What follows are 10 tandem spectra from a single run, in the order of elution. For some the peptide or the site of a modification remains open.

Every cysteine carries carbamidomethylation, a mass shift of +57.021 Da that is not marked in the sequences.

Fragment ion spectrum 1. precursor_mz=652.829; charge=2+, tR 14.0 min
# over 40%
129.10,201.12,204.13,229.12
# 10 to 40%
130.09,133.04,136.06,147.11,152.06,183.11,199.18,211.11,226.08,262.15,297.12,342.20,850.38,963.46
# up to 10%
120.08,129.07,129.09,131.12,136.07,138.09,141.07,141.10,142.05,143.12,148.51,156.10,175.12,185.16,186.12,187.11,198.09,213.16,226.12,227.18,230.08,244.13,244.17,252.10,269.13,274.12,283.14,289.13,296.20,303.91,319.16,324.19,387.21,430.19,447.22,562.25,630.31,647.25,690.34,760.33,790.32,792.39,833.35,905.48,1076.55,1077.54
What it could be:
1. EVILCKDQDGK (0.99)
Monoisotopic mass: 1303.6442 Da
Intensity explained: 70%
From protein: Syntenin-1 (SDCBP, O00560)
Fragment annotation: a2 201.12, b2 229.12, y1-H2O 129.10, y2 204.13, y1 147.11, y7 850.38, y8 963.46, b3 342.20, y1-NH3 130.09, Imm-C(cam) 133.04, internal IL-CO 199.18, b2-H2O 211.11, internal CK 289.13, y9 1076.55, y4 447.22, y6 690.34, y2-H2O 186.12, b3-H2O 324.19, internal VI-CO 185.16, y2-NH3 187.11, internal LC 274.12, y3 319.16, y5 562.25, internal KD 244.13, internal IL 227.18, y4-NH3 430.19, y7-NH3 833.35, internal VI 213.16, internal ILC 387.21

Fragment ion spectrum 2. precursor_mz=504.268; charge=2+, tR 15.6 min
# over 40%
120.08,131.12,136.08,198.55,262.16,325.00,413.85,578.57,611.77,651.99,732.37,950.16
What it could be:
1. FKREGNEK (0.60)
Fragment annotation: Imm-F 120.08, b6 732.37

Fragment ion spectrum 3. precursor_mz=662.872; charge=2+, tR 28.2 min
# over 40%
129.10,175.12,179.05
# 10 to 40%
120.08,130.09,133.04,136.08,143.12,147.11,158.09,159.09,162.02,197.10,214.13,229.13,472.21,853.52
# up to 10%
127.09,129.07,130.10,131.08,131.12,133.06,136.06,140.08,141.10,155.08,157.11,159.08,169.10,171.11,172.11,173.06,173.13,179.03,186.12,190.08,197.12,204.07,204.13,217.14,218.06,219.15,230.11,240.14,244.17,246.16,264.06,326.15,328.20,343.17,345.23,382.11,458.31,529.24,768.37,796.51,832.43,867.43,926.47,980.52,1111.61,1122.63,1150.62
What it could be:
1. GREEGPAAVIVAR (0.99)
Monoisotopic mass: 1323.7259 Da
Intensity explained: 39%
From protein: Collagen alpha-1(VII) chain (COL7A1, Q02388)
Fragment annotation: y1 175.12, b2-NH3 197.10, y1-NH3 158.09, b2 214.13, y9 853.52, b4 472.21, y2-NH3 229.13, b3-NH3 326.15, b9 867.43, y2 246.16, y11 1111.61, y8 796.51, b12 1150.62, b10 980.52, b8 768.37, y3 345.23, b3 343.17, y3-NH3 328.20, y1-H2O 157.11, a12 1122.63, y4 458.31, internal PAA 240.14, b5 529.24

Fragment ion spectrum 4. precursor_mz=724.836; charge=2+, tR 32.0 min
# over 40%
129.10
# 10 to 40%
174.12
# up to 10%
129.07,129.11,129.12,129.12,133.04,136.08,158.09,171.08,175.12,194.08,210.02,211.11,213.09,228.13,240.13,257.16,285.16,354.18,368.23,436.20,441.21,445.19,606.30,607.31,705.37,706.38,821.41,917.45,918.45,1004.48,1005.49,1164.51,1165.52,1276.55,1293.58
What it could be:
1. QVGCDHDYVSLR (0.90)
Monoisotopic mass: 1447.6514 Da
Intensity explained: 15%
From protein: Ovochymase-1 (OVCH1, Q7RTY7)
Fragment annotation: b3 285.16, y1 175.12, a3 257.16, b2-NH3 211.11, Imm-Y 136.08, y8 1004.48, y9 1164.51, Imm-C(cam) 133.04, b2 228.13, b4 445.19, y1-NH3 158.09

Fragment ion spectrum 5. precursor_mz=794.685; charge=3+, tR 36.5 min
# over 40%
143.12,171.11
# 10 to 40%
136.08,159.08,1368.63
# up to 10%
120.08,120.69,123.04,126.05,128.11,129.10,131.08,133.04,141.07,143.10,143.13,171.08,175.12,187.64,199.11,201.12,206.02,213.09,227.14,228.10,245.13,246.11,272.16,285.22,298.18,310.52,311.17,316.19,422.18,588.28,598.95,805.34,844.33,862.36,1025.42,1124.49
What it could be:
1. AVTGSTEACHPFVYGGCGGNANR (0.90)
Monoisotopic mass: 2381.0277 Da
Intensity explained: 82%
From protein: Collagen alpha-1(VII) chain (COL7A1, Q02388)
Fragment annotation: a2 143.12, b2 171.11, Imm-Y 136.08, y13 1368.63, internal TG 159.08, Imm-F 120.08, internal TG-CO 131.08, y10 1025.42, y1 175.12, y9 862.36, Imm-C(cam) 133.04, y8 805.34, y6 588.28, b3 272.16, internal TGS-H2O 228.10, internal PF 245.13, internal VT 201.12, internal TGS 246.11, internal TG-H2O 141.07, b4-H2O 311.17, y11 1124.49

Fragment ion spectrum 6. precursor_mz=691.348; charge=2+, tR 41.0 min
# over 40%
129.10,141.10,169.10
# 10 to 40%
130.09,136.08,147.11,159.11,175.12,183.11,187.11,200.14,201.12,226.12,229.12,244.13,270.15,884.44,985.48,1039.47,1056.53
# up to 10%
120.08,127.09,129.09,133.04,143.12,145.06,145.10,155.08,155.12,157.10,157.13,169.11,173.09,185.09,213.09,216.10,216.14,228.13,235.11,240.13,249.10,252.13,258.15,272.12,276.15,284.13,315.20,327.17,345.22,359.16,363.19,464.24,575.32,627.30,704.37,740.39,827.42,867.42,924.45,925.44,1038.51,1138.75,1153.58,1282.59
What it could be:
1. LDPATGSLYTSEK (0.99)
Monoisotopic mass: 1380.6773 Da
Intensity explained: 38%
From protein: Protocadherin Fat 1 (FAT1, Q14517)
Fragment annotation: y1-H2O 129.10, Imm-Y 136.08, y1 147.11, y9 985.48, a2 201.12, b2 229.12, y10 1056.53, y1-NH3 130.09, y8 884.44, internal PAT 270.15, y4 464.24, y3 363.19, internal DPA 284.13, y7 827.42, y11 1153.58, y5 627.30, y6 740.39, y2-H2O 258.15, y8-NH3 867.42, internal PAT-H2O 252.13, y10-H2O 1038.51, internal PATG 327.17, y2 276.15

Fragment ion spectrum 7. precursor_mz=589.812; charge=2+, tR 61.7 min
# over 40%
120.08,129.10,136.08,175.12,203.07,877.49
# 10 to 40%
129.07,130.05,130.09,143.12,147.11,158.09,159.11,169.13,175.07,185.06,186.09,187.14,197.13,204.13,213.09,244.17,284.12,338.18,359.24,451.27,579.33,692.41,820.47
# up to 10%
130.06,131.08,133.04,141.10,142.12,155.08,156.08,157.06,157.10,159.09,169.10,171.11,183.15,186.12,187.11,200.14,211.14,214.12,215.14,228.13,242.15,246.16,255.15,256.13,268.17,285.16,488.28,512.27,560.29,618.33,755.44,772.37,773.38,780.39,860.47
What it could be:
1. DSVGQLQLYR (0.99)
Monoisotopic mass: 1177.6091 Da
Intensity explained: 56%
From protein: Cyclic AMP-dependent transcription factor ATF-6 beta (ATF6B, Q99941)
Fragment annotation: Imm-Y 136.08, y1 175.12, y7 877.49, internal VG-CO 129.10, b2 203.07, a2 175.07, b3-H2O 284.12, y5 692.41, y4 579.33, internal SV-CO 159.11, y2 338.18, y1-NH3 158.09, b2-H2O 185.06, y6 820.47, internal GQ 186.09, y3 451.27, internal SV-H2O 169.10, internal VG 157.10, internal SV 187.11, internal VGQ 285.16, internal QL 242.15, y7-NH3 860.47

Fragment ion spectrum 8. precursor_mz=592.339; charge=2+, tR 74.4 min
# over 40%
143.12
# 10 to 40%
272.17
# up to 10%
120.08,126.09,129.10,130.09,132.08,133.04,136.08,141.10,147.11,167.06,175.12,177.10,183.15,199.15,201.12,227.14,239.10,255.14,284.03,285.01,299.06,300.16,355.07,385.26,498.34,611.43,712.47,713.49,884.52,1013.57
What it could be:
1. EVAEKELLPR (0.90)
Monoisotopic mass: 1182.6608 Da
Intensity explained: 13%
From protein: PH-interacting protein (PHIP, Q8WWQ0)
Fragment annotation: y7 884.52, y1 175.12, a2 201.12, b3 300.16, y3 385.26, y4 498.34, y2-NH3 255.14

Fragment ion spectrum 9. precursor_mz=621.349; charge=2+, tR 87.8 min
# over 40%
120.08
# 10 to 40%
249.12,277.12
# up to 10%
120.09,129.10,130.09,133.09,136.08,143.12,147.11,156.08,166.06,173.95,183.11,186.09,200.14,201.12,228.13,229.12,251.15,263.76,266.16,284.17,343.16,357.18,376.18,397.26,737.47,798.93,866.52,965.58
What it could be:
1. FEVENLILHK (0.99)
Monoisotopic mass: 1240.6816 Da
Intensity explained: 89%
From protein: Urokinase-type plasminogen activator (PLAU, P00749)
Fragment annotation: Imm-F 120.08, a2 249.12, b2 277.12, y1-H2O 129.10, y1 147.11, y2 284.17, internal EV-CO 201.12, y1-NH3 130.09, y2-H2O 266.16, internal EV 229.12, y3 397.26, y7 866.52, y6 737.47, internal NL 228.13, y8 965.58, internal LH 251.15, b3 376.18, internal VEN 343.16, internal NL-CO 200.14, internal ENL 357.18

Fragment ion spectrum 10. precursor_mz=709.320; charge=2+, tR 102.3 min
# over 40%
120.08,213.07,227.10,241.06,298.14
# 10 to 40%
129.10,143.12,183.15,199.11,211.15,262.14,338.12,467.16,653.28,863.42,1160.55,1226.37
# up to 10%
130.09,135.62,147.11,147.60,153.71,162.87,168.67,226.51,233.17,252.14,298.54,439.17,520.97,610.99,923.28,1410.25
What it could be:
1. CPPEAPIFDEDK (0.90)
Monoisotopic mass: 1416.6231 Da
Intensity explained: 36%
From protein: Mucin-5AC (MUC5AC, P98088)
Fragment annotation: Imm-F 120.08, internal PEA 298.14, y7 863.42, y1-H2O 129.10, y10 1160.55, y5 653.28, y2 262.14, y1 147.11, y1-NH3 130.09

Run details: The biological material was derived from Homo sapiens. Digestion of the proteins employed trypsin. The measurements used Q Exactive as the mass spectrometer and HCD for fragmentation.